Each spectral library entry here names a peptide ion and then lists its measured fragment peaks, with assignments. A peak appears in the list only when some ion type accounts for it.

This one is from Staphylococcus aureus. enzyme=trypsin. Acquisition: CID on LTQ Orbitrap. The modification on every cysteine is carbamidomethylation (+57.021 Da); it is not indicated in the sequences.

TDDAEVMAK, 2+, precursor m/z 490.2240
(189.087,56) <a2>
(217.082,271) <b2>
(218.150,40) <y2>
(332.109,129) <b3>
(332.160,65) <y3-NH3>
(349.190,57) <y3>
(385.135,43) <b4-H2O>
(403.146,111) <b4>
(448.259,126) <y4>
(481.218,291) <prec-H2O 2+>
(532.187,43) <b5>
(577.301,197) <y5>
(630.332,290) <y6-H2O>
(631.258,78) <b6>
(648.339,197) <y6>
(762.299,51) <b7>
(763.366,999) <y7>
(878.392,69) <y8>
Conf.: very high, 99%

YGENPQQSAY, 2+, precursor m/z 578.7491
(182.081,153) <y1>
(253.118,45) <y2>
(257.125,47) <internal QQ>
(340.151,137) <y3>
(350.136,46) <b3>
(450.199,16) <y4-H2O>
(464.178,337) <b4>
(468.210,160) <y4>
(569.744,262) <prec-H2O 2+>
(676.297,15) <y6-NH3>
(689.290,183) <b6>
(693.321,429) <y6>
(800.324,46) <b7-NH3>
(807.364,44) <y7>
(817.348,326) <b7>
(904.381,119) <b8>
(957.405,62) <b9-H2O>
(975.417,999) <b9>
Conf.: very high, 99%

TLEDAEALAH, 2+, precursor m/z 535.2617
(187.144,230) <a2>
(215.139,217) <b2>
(227.114,57) <y2>
(340.199,40) <y3>
(344.182,70) <b3>
(411.235,95) <y4>
(428.196,74) <y8 2+>
(512.234,42) <b5-H2O>
(526.258,105) <prec-H2O 2+>
(611.316,48) <y6>
(659.293,30) <b6>
(726.342,224) <y7>
(837.374,51) <y8-H2O>
(843.415,43) <b8>
(855.384,999) <y8>
Conf.: very high, 99%

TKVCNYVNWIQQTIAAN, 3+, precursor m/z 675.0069
(275.135,46) <y3>
(583.277,97) <b9 2+>
(617.323,37) <y6>
(631.302,32) <b10-NH3 2+>
(639.820,138) <b10 2+>
(745.383,159) <y7>
(767.880,37) <b12 2+>
(818.402,50) <b13 2+>
(858.464,66) <y8>
(865.425,66) <b7>
(865.938,68) <b14-H2O 2+>
(866.433,162) <b14-NH3 2+>
(874.944,156) <b14 2+>
(901.457,38) <b15-H2O 2+>
(901.954,100) <b15-NH3 2+>
(910.461,341) <b15 2+>
(936.974,152) <b16-H2O 2+>
(937.470,299) <b16-NH3 2+>
(945.981,999) <b16 2+>
(1158.589,38) <y10>
Conf.: very high, 99%

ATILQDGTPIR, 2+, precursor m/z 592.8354
(175.119,29) <y1>
(268.166,249) <b3-H2O>
(286.177,71) <b3>
(355.235,21) <internal ILQ>
(371.266,81) <a4>
(381.250,19) <b4-H2O>
(385.256,779) <y3>
(393.710,23) <y7 2+>
(399.261,202) <b4>
(450.251,65) <y8 2+>
(486.304,154) <y4>
(497.788,57) <y9-H2O 2+>
(506.793,351) <y9 2+>
(509.309,53) <b5-H2O>
(527.320,153) <b5>
(543.326,285) <y5>
(557.320,21) <y10 2+>
(583.831,999) <prec-H2O 2+>
(624.335,28) <b6-H2O>
(640.342,17) <y6-H2O>
(642.346,174) <b6>
(658.352,536) <y6>
(681.358,29) <b7-H2O>
(699.367,88) <b7>
(768.401,38) <y7-H2O>
(769.390,40) <y7-NH3>
(782.405,213) <b8-H2O>
(786.411,812) <y7>
(800.415,470) <b8>
(881.487,24) <y8-H2O>
(882.474,15) <y8-NH3>
(899.495,469) <y8>
(992.542,53) <b10-H2O>
(1010.552,147) <b10>
(1012.579,109) <y9>
Conf.: very high, 99%